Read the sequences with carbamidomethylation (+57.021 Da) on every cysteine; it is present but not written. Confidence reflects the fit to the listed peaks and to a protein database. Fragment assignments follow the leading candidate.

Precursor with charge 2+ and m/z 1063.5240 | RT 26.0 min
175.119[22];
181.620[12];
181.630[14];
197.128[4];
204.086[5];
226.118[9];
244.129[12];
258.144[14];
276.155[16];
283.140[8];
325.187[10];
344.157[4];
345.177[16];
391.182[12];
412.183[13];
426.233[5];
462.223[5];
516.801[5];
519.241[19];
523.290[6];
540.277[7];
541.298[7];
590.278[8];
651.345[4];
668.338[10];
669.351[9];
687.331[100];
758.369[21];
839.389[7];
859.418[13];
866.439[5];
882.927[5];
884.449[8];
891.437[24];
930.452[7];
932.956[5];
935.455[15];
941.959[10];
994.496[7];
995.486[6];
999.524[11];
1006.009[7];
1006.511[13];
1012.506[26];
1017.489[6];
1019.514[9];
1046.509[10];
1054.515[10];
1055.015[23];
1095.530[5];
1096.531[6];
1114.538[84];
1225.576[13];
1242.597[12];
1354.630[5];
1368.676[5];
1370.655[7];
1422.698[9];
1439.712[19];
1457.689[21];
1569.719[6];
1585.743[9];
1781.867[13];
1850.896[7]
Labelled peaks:
197.128  internal-PV
226.118  b2-H2O
244.129  b2
258.144  y2-H2O
276.155  y2
325.187  internal-PVQ
344.157  internal-QSQ
345.177  b3
391.182  y3
412.183  internal-PAGAD
426.233  internal-TPVQ
462.223  y4
519.241  y5
523.290  b5-H2O
540.277  internal-PVQSQ
541.298  b5
590.278  y6
651.345  b6-H2O
668.338  internal-PVQSQQ
669.351  b6
687.331  y7
758.369  y8
859.418  y9
866.439  b8-H2O
882.927  y18-NH3(2+)
884.449  b8
891.437  y18(2+)
930.452  y10
932.956  y19-H2O(2+)
941.959  y19(2+)
994.496  b9-H2O
995.486  b9-NH3
1006.009  y20(2+)
1006.511  y20(2+) iso1
1012.506  b9
1017.489  y11
1054.515  precursor-H2O(2+)
1055.015  precursor-NH3(2+)
1096.531  y12-H2O
1114.538  y12
1225.576  y13-NH3
1242.597  y13
1368.676  b13
1370.655  y14
1422.698  b14-NH3
1439.712  b14
1457.689  y15
1585.743  y16
1781.867  y18
1850.896  b19
Top candidate: DKTPVQSQQPSATAPAGADEK, 0.99
PTMs: none
Theoretical neutral mass: 2125.0287 Da
Error: +2.2 ppm
Bond coverage: 18 of 20
Neutral mass: 2125.033 Da

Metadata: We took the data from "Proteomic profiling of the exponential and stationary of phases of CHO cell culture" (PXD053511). Sample source (organism): Cricetulus griseus. Conditions of this sample: strain: CHO-K1GS (non-antibody producing); material: cell pellet; medium: CD FortiCHO with 4 mM L-glutamine; treatment: cycloheximide before harvest; dose: 100 µg/ml for 5 min; time: 96 h (exponential phase). Proteins were digested with trypsin. Mass spectrometer Orbitrap Eclipse, fragmentation HCD.